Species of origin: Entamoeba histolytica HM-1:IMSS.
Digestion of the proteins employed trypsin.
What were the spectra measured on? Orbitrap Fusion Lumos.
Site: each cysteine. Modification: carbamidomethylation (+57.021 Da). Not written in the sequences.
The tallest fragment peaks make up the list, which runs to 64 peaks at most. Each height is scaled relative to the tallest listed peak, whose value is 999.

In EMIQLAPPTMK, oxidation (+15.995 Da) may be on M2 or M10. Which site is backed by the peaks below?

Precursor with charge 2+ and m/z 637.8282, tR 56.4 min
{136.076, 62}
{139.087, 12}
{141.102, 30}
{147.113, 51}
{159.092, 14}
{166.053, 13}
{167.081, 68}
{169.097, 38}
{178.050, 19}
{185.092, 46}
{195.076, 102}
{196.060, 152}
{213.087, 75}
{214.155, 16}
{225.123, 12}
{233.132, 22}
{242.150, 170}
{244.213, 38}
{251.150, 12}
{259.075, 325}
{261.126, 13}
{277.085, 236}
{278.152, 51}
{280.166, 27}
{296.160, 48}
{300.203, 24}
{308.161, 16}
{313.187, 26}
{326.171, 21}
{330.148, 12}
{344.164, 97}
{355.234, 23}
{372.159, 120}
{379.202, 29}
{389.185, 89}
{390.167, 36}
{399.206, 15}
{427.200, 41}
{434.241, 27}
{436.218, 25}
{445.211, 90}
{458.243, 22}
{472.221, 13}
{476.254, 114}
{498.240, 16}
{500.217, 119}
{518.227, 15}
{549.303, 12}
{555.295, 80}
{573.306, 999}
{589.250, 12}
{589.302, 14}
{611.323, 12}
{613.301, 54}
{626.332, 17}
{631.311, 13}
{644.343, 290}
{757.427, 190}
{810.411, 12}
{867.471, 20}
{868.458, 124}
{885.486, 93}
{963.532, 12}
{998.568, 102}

The location is M2: EM[Oxidation]IQLAPPTMK. There is a fit between b2+ at 277.085, y6+ at 644.343 and y7+ at 757.427 and M2, and none between b2+ at 277.085, y6+ at 644.343 and y7+ at 757.427 and M10.

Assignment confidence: confident, 99%
Peak annotations: 141.102 int. AP-CO | 147.113 y1+ | 169.097 int. AP | 213.087 b2-CH4SO+ | 214.155 int. IQ-CO | 242.150 int. IQ | 259.075 b2-H2O+ | 261.126 y2-NH3+ | 277.085 b2+ | 278.152 y2+ | 296.160 int. PPT | 313.187 int. QLA | 326.171 b3-CH4SO+ | 330.148 int. PTM | 355.234 int. IQL | 372.159 b3-H2O+ | 379.202 y3+ | 389.185 int. M[Oxidation]IQ | 390.167 b3+ | 427.200 int. PPTM | 434.241 y8-H2O++ | 458.243 y4-H2O+ | 476.254 y4+ | 500.217 b4-H2O+ | 518.227 b4+ | 555.295 y5-H2O+ | 573.306 y5+ | 613.301 b5-H2O+ | 626.332 y6-H2O+ | 631.311 b5+ | 644.343 y6+ | 757.427 y7+ | 867.471 y8-H2O+ | 868.458 y8-NH3+ | 885.486 y8+ | 998.568 y9+